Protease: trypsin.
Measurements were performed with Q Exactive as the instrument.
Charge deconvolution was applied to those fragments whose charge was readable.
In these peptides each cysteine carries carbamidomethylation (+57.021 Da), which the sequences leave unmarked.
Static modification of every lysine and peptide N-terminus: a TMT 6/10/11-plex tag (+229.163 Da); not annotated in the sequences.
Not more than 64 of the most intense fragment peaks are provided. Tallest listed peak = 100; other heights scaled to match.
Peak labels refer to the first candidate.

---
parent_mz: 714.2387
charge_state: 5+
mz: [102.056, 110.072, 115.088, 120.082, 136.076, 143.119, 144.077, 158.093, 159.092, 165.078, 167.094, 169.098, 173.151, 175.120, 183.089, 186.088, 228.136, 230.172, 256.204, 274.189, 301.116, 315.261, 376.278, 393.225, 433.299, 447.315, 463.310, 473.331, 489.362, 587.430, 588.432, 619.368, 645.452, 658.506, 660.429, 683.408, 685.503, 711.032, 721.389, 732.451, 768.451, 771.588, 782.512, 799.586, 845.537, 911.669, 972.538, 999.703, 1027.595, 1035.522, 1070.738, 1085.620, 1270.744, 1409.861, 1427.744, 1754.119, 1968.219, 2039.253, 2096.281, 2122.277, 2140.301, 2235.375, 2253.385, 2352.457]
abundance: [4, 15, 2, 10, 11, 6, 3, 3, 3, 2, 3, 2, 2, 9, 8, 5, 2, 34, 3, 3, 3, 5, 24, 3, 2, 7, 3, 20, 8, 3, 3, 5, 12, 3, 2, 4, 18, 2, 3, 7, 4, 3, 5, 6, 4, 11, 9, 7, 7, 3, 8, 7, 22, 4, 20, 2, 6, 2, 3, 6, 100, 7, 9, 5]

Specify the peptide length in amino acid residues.
It has 26 residues.

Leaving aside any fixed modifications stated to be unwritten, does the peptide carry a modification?
No modification to report.

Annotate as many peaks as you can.
376.28 is y1, 489.36 is y2, 588.43 is y3, 645.45 is y4, 782.51 is y5, 587.43 is b1, 799.59 is b3, 999.70 is b5, 1070.74 is b6, 1754.12 is b11, 1968.22 is b13, 2039.25 is b14, 2140.30 is b15, 2253.39 is b16, 2352.46 is b17, 2122.28 is b15-H2O, 2235.38 is b16-H2O, 658.51 is a2, 771.59 is a3, 169.10 is internal-AP, 110.07 is H immonium, 136.08 is Y immonium, 230.17 is whole tag

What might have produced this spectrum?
{"KVIISAPGGKDVDATIVYGVNHGVLK": "90%"}

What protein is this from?
Glyceraldehyde-3-phosphate dehydrogenase, chromosomal (cbbGC, P50321), residues 119 to 144; it is shared, with other genes numbering 1.